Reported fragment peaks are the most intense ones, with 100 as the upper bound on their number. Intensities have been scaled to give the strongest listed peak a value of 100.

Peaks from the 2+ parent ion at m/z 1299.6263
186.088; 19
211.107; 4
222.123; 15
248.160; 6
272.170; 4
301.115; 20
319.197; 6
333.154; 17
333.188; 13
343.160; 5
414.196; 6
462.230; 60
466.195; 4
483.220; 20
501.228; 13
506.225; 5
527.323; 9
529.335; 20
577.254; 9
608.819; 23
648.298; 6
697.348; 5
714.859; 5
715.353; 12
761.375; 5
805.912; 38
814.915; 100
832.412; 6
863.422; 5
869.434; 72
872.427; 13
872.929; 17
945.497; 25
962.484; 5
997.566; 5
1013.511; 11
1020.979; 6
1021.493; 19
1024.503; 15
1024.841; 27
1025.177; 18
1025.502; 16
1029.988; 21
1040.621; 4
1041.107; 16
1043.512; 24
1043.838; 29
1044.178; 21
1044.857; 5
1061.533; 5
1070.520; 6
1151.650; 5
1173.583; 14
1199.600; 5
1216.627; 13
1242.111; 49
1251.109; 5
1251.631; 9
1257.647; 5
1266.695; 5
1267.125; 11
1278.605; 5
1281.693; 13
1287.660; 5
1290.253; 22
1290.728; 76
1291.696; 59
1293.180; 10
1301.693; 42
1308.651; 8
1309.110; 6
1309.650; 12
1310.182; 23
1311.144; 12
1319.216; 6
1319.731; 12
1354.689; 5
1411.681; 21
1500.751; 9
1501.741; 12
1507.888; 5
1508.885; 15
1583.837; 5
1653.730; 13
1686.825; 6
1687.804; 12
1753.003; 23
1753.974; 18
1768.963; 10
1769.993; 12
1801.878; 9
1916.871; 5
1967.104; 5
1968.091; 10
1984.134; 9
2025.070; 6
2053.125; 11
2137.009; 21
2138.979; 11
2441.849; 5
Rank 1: DTILD[-18.0106]WEDSLPDRDLALADEASR (prob. 0.45) / D[-18.0106]TILDWEDSLPDRDLALADEASR (prob. 0.15) / DTILDWED[-18.0106]SLPDRDLALADEASR (prob. 0.10) / DT[-18.0106]ILDWEDSLPDRDLALADEASR (prob. 0.10) / anything else (prob. 0.20)
Neutral mass: 2597.238 Da
Ions assigned (best match):
y15(2+) 814.915
y4 462.230
y22(2+) 1242.111
y15-18(2+) 805.912
y9 945.497
y10-17 1043.512
y11(2+) 608.819
y18(2+) 1029.988
y13-17 1411.681
b19 2137.009
y16(2+) M+1 872.929
y11 1216.627
b14 1653.730
y3 333.188
y16(2+) 872.427
y19-17 2138.979
y5 577.254
y6 648.298
y18-18(2+) 1020.979
y8 832.412
y16-18(2+) 863.422
y13(2+) 714.859
y7 761.375
y11-17 1199.600

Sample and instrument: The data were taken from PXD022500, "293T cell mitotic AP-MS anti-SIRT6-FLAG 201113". Sample from Homo sapiens. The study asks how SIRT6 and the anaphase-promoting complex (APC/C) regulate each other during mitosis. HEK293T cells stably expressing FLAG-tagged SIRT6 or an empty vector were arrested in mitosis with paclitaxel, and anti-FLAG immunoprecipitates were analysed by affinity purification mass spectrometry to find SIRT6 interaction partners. Sample details: strain: HEK293T; material: cells; treatment: paclitaxel (mitotic arrest); time: mitosis; medium: DMEM with 10% fetal bovine serum; extract: anti-FLAG immunoprecipitation, in-gel digest. The proteins underwent trypsin digestion. The peptide ions were fragmented by HCD; the mass spectrometer was Q Exactive HF.